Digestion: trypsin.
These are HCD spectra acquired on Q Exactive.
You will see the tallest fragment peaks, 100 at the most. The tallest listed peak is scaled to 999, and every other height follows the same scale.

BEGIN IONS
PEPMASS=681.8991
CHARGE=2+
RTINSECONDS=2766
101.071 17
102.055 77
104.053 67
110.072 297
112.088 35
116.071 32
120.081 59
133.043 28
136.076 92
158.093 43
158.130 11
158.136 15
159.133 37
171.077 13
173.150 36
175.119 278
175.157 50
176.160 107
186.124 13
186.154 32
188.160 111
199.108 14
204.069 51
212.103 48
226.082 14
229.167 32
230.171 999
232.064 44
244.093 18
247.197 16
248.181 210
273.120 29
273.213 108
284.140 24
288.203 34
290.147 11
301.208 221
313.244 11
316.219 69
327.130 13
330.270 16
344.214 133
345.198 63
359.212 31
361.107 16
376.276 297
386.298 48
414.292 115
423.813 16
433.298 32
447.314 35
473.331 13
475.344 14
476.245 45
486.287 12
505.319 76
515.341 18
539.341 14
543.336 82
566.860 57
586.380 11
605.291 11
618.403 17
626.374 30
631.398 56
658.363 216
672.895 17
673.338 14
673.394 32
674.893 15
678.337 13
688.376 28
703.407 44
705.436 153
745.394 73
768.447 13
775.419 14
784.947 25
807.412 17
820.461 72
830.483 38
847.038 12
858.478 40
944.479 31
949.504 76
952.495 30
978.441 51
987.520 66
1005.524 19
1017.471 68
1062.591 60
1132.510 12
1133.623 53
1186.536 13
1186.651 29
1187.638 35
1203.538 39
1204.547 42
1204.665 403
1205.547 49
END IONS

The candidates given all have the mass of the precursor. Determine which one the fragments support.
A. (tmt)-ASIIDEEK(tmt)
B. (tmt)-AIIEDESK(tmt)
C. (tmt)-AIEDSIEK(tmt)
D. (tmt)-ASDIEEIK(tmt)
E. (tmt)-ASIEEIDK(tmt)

C, i.e. (tmt)-AIEDSIEK(tmt). Matched fragment ions of the b and y series: 6 for A, 6 for B, 14 for C, 6 for D and 4 for E.

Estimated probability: 0.99
Assignments:
102.055  imm. E
230.171  cleaved tag
273.213  a1
301.208  b1
344.214  y4-H2O 2+
376.276  y1
386.298  a2
414.292  b2
505.319  y2
515.341  a3
543.336  b3
618.403  y3
658.363  b4
672.895  precursor-H2O 2+
705.436  y4
745.394  b5
820.461  y5
830.483  a6
858.478  b6
949.504  y6
987.520  b7
1062.591  y7